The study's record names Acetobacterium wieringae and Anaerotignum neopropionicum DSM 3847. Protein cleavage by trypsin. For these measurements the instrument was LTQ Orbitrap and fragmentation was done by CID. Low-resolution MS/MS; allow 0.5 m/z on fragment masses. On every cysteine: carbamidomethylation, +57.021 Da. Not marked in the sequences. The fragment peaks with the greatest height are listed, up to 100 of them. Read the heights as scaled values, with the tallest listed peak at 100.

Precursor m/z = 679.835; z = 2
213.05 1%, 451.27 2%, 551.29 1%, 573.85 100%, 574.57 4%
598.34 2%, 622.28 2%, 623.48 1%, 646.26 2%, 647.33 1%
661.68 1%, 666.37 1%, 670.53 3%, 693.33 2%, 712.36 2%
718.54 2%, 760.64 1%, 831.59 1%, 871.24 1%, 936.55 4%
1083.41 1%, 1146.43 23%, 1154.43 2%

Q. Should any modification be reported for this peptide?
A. No reportable modification.

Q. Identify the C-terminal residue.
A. That is lysine (K).

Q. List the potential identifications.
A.
1. IVPINEAACDEK 0.99

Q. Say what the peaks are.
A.
- 622.28: y5
- 936.55: y8
- 1146.43: y10
- 573.85: y10++
- 666.37: b6

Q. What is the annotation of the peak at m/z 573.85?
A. m/z 573.85: y10++, the last 10 residues (PINEAACDEK), charge 2+.

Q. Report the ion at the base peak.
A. The peak at m/z 573.85 belongs to y10++, i.e. the last 10 residues (PINEAACDEK), charge 2+.